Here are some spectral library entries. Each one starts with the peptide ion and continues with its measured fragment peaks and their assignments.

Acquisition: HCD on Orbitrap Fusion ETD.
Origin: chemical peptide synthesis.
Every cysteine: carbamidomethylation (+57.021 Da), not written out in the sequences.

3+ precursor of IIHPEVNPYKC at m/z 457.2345
102.055 8 E immonium
110.071 74 H immonium
120.081 38
129.102 81
130.086 12
133.043 13 C(cam) immonium
136.076 29 Y immonium
141.102 11
147.112 21
156.077 8
166.061 12
169.097 11
173.128 8
175.118 10
179.048 22 y1
199.181 16 a2
201.123 8
226.117 9
227.102 17 int(PE)
232.111 50
233.130 19 int(PY-CO)
234.124 12
235.119 23 int(HP)
249.159 8
251.150 36 int(IH)
261.123 19 int(PY)
261.156 11
281.670 10
284.133 100 y4(2+)
292.165 21 int(YK)
295.667 15 b5(2+)
303.122 10
307.143 57 y2
322.198 8
324.128 29
331.203 8
346.151 9 int(HPE-H2O)
364.160 10 int(HPE)
364.234 93 b3
364.699 14
386.131 14
389.216 18 int(PYK)
413.204 8
413.252 9
418.879 8
419.212 12
440.212 13 int(PEVN)
447.721 9
448.215 9
462.230 15
470.205 34 y3
562.328 8 a5
567.258 98 y4
590.329 83 b5
599.296 8
627.375 11
654.329 40
655.324 9
661.404 16 a6
688.387 7
689.397 44 b6
690.387 13
803.442 14 b7
817.432 8
Chance of being right: 95%

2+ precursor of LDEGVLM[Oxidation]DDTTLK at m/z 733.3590
102.055 4 E immonium
110.071 3
120.080 8
129.102 17 y1-H2O
130.086 3 y1-NH3
133.042 4
136.075 6
147.113 15 y1
147.390 3
147.403 6
147.417 6
178.219 8
183.112 9
185.090 3
187.071 11 int(EG)
201.123 19 a2
229.094 3
229.118 48 b2
240.134 7
245.076 10 int(DE)
260.197 7 y2
268.129 4 int(EGV-H2O)
273.054 3
286.141 12 int(EGV)
302.098 29 int(DEG)
332.102 11
358.161 8 b3
361.244 10 y3
373.169 12
381.215 9
397.173 6 b4-H2O
401.166 16 int(DEGV)
402.098 6
415.184 20 b4
419.124 3
429.242 6
462.292 16 y4
468.243 4
469.231 3
476.733 13 y8(2+)
486.258 15 a5
514.250 12 b5
577.323 14 y5
578.301 3
692.346 37 y6
705.361 4
715.328 7
724.359 9 prec-H2O(2+)
775.382 26 y7-CH4SO
839.381 52 y7
888.468 60 y8-CH4SO
920.529 3
934.455 4 y8-H2O
952.465 100 y8
987.538 7 y9-CH4SO
1009.515 3
1044.555 23 y10-CH4SO
1051.535 11 y9
1108.548 34 y10
1173.593 8 y11-CH4SO
1219.584 3 y11-H2O
1237.615 15
1288.629 4 y12-CH4SO
1352.619 10 y12
Chance of being right: 99%

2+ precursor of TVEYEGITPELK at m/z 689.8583
101.071 4
102.055 4 E immonium
110.071 6
120.081 5
129.102 9 y1-H2O
130.086 3 y1-NH3
136.076 7 Y immonium
147.113 8 y1
147.413 2
169.097 3
171.112 2 int(GI)
173.128 100 a2
175.119 2
178.212 2
183.149 4
197.128 2
199.107 3 int(TP)
201.123 47 b2
227.102 6 int(PE)
229.118 4 int(VE)
247.107 9
254.150 2 int(GIT-H2O)
260.197 12 y2
265.118 13 int(EY-CO)
272.161 2 int(GIT)
275.103 6 int(EY-H2O)
293.112 8 int(EY)
312.155 4 b3-H2O
328.150 3 int(TPE)
330.165 23 b3
340.185 6 int(PEL)
350.136 2 int(YEG)
371.229 2 y3-H2O
376.153 2
383.192 3
404.142 3
461.164 5
480.243 3
486.292 58 y4
493.232 3 b4
538.782 4
546.259 3
553.289 2
564.267 2
569.329 4 y5-H2O
587.340 28 y5
657.836 2
675.299 4
680.846 3
693.309 1
700.424 6 y6
705.373 3
757.444 43 y7
811.443 3
841.473 3
852.437 5
868.476 5 y8-H2O
883.485 4
886.488 28 y8
939.497 4
1049.552 31 y9
1050.568 6 y9 M+1
1160.580 7 y10-H2O
1178.594 39 y10
Chance of being right: 99%

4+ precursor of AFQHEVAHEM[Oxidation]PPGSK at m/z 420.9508
101.071 9 Q immonium
110.071 61 H immonium
120.081 100 F immonium
129.102 30 y1-H2O
130.086 18 y1-NH3
147.113 22 y1
165.102 16
185.092 9
191.117 50 a2
209.102 7 int(AH)
221.103 9
234.145 7 y2
249.098 20 int(HE-H2O)
259.107 8
267.108 13 int(HE)
267.144 11
272.147 12
276.133 14 int(FQ)
291.166 9 y3
292.140 8
315.670 11
357.177 8
359.183 23
388.218 17 y4
405.224 8
407.680 8
424.210 9
434.225 8
445.543 27 y12(3+)
446.235 12
449.705 15 y8(2+)
454.207 11
460.890 20
461.223 25
467.260 8 y5-H2O
476.224 12 y9-H2O(2+)
476.550 10
481.194 10
482.225 45
482.557 65
485.277 45 y5
489.722 7
515.919 9
516.254 13
525.251 8 b9(2+)
525.572 11
533.283 22
534.760 9 y10(2+)
537.250 22 y14(3+)
537.587 23 y14(3+) M+1
543.288 79
547.266 8
558.273 7
567.282 13 y11-CH4SO(2+)
590.277 7 y11-H2O(2+)
598.764 9 b10(2+)
599.278 21 y11(2+)
632.302 10 y6
635.811 21 y12-CH4SO(2+)
646.852 8
667.811 30 y12(2+)
697.348 9 y7-CH4SO
727.371 14
761.344 10 y7
Chance of being right: 99%

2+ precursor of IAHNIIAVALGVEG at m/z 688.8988
110.071 5 H immonium
120.081 22
129.102 16 int(GV-CO)
136.075 5
147.113 4
157.097 13 int(GV)
171.113 6 int(AV)
185.128 5 b2
187.071 72 y2-H2O
201.124 7 int(VE-CO)
205.081 23 y2
227.175 4 int(II)
229.118 14 int(VE)
233.164 4
242.150 12 int(AVA)
243.117 4
261.160 4
267.149 4
270.181 7 int(LGV)
282.181 6
286.139 10 y3-H2O
304.150 7 y3
313.223 10
318.182 5
341.218 11 int(NII)
361.173 5 y4
367.223 5 b7(2+)
395.732 6
399.223 6 int(LGVE)
402.747 10
416.755 24 b8(2+)
431.256 4
436.229 14 b4
438.276 9
444.244 11
452.274 48 b9(2+)
470.262 4
474.254 7 y5
480.785 6
487.795 12
508.814 11 b10(2+)
521.322 5 a5
537.326 12 b11(2+)
545.287 6 y6
549.314 32 b5
620.349 10
662.398 26 b6
719.419 20
733.435 42 b7
749.864 4
790.458 19
804.482 14
832.504 65 b8
850.472 6
858.509 4
889.517 5
903.540 100 b9
945.481 5
960.564 10
963.539 6
974.574 10
1016.627 19 b10
1073.644 62 b11
1172.719 7 b12
Chance of being right: 99%